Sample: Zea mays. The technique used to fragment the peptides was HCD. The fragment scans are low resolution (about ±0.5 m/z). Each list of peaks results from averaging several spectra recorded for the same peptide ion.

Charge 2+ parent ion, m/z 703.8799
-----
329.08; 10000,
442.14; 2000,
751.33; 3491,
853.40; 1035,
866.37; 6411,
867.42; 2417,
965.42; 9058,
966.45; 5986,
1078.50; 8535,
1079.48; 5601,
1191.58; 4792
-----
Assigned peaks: y6 at 751.33; y7 at 866.37; y8 at 965.42; y9 at 1078.50; y10 at 1191.58; b3 at 329.08; b4 at 442.14; y7 13C at 867.42; y8 13C at 966.45; y9 13C at 1079.48
Peptide: SQIIVDAEEFKK
Certainty: 90%
Other contenders: nothing close
Modifications: none
Formula: C63H103N15O21
Share of listed intensity explained: 98%
Bonds covered: 5 of 11
Residues the ladder does not order: S1-Q2, A7-K12